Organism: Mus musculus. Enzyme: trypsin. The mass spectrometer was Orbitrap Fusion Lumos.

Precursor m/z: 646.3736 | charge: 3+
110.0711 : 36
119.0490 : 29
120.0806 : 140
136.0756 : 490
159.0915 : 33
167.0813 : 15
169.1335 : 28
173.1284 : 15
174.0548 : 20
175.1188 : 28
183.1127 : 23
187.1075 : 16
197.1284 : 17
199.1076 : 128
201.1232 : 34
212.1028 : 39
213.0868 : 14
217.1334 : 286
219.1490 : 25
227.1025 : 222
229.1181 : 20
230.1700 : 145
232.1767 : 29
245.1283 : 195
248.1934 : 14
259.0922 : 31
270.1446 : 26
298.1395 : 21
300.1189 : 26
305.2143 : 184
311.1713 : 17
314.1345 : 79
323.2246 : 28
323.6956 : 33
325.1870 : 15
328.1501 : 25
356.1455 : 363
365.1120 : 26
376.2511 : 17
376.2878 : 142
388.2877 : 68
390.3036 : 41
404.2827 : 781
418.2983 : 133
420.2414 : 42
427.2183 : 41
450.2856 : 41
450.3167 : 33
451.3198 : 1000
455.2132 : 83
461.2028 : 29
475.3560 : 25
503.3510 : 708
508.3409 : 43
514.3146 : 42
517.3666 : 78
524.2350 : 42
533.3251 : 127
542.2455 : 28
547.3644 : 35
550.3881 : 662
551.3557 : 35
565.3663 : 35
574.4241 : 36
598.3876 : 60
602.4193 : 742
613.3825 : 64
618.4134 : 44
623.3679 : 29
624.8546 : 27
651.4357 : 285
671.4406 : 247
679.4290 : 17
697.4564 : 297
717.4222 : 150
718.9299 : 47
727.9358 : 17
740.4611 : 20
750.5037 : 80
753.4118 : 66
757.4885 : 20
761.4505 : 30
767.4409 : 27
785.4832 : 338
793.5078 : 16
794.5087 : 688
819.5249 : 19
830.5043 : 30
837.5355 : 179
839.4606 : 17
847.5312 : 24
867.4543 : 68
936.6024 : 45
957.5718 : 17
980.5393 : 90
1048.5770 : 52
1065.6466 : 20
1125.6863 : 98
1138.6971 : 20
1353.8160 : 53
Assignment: [+304.2071]-VVVC[+47.9847]NLYPFVK[+304.2071] [fairly confident, 90%]
Mods: a TMTpro tag on the N-terminus, trioxidation on C4 and a TMTpro tag on K11 | Elemental formula: C78[13C]14H147N15[15N]4O23S | Calculated monoisotopic mass: 1936.0989 Da | Mass error: +0.0 ppm | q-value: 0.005 | Protein: Bifunctional purine biosynthesis protein ATIC (Atic, Q9CWJ9) | Organism: Mus musculus | Measured neutral mass: 1936.099 Da | Order taken from the database: none
Peaks accounted for: 120.0806 -> Imm-F, 136.0756 -> Imm-Y, 217.1334 -> int(PF-28), 245.1283 -> int(PF), 305.2143 -> whole tag, 365.1120 -> int(VC[+47.9847]N), 376.2878 -> a1, 404.2827 -> b1, 451.3198 -> y1, 475.3560 -> a2, 503.3510 -> b2, 550.3881 -> y2, 574.4241 -> a3, 602.4193 -> b3, 697.4564 -> y3, 753.4118 -> b4, 794.5087 -> y4, 839.4606 -> a5, 867.4543 -> b5, 957.5718 -> y5, 980.5393 -> b6